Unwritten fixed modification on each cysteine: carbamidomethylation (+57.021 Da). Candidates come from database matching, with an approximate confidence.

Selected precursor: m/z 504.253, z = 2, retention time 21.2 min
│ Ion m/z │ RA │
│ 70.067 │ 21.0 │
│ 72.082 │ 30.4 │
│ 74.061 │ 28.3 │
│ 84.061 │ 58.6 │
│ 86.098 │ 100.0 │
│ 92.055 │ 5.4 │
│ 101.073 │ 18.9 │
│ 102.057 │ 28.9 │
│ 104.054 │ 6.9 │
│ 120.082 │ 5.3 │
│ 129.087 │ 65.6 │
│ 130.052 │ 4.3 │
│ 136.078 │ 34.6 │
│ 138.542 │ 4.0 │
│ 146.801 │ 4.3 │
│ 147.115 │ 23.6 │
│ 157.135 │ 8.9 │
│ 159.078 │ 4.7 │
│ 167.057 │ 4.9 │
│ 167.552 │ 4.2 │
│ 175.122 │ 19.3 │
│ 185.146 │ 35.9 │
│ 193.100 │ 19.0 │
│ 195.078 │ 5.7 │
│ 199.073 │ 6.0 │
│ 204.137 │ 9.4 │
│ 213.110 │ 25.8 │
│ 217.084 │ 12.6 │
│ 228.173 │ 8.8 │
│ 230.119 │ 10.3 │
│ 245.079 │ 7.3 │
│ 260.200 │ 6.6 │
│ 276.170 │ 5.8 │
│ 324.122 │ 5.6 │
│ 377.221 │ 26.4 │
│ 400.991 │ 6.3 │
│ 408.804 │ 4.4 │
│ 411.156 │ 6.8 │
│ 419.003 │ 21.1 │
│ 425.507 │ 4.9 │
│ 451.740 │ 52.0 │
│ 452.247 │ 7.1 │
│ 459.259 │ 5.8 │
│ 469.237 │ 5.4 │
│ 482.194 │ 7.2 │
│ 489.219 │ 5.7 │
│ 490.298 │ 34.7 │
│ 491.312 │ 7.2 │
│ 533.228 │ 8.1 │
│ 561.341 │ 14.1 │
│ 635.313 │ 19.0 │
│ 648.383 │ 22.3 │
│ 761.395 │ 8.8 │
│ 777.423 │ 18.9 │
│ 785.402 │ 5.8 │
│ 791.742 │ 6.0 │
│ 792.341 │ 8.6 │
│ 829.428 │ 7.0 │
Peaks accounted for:
mz,ion
175.122,y(1) +R
276.170,y(2) +T
377.221,y(3) +T
490.298,y(4) +L
561.341,y(5) +A
648.383,y(6) +S
777.423,y(7) +E
102.057,a(1)
74.061,T immonium
86.098,L/I immonium
Best candidate: ETESALTTR - 99%
Modified residues: none; Chemical formula: C40H70N12O18; Matched intensity: 31%; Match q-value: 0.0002; From protein: Multifunctional CCA protein (cca, P06961); Location: 180-188; Taxon: Escherichia coli; Residues the ladder does not order: E1-T2

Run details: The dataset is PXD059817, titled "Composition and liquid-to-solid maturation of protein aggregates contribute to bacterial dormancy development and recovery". Sampled organism(s): Escherichia coli. The study examines how protein aggregation, especially of energy-related proteins, drives ATP depletion and dormancy in Escherichia coli, and how aggregates mature from liquid-like condensates to solid aggregates during the transition from persister to viable-but-nonculturable state. Insoluble protein aggregates were isolated from cultures and analysed by proteomics; only one run is deposited. Experimental condition: material: cells; extract: insoluble protein aggregates (detergent-washed pellet). The peptides result from digestion with trypsin. Spectra from Q Exactive HF.